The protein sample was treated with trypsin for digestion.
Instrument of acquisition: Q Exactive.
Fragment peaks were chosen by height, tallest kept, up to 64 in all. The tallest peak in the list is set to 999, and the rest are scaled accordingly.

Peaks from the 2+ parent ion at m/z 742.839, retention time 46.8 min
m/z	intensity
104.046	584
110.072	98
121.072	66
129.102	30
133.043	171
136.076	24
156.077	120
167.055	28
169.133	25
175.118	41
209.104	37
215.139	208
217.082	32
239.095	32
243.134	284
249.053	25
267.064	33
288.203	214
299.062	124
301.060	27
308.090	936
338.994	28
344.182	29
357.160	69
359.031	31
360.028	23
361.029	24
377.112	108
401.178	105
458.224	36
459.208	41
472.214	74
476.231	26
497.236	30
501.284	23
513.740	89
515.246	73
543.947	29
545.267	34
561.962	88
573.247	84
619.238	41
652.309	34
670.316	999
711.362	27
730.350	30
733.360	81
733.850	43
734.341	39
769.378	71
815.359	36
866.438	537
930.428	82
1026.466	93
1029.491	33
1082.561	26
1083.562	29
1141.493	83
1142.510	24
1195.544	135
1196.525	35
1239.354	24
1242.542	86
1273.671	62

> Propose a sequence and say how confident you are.
* LETDC[+57.0215]PVPTGSTAH (very high, 99%)

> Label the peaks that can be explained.
  156.077 y1
  472.214 y5
  670.316 y7
  769.378 y8
  866.438 y9
  1026.466 y10
  513.740 y10^2
  1141.493 y11
  1242.542 y12
  243.134 b2
  344.182 b3
  459.208 b4
  619.238 b5
  815.359 b7
  209.104 y2-H2O
  652.309 y7-H2O
  215.139 a2
  217.082 internal TD
  357.160 internal C[+57.0215]PV
  377.112 internal TDC[+57.0215]
  515.246 internal PTGSTA
  110.072 immonium H
  133.043 immonium C(cam)

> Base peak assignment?
The ion observed at m/z 670.316 is y7. It represents the last 7 residues (PTGSTAH), charge 1+.

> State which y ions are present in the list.
y1, y5, y7, y8, y9, y10, y11 and y12.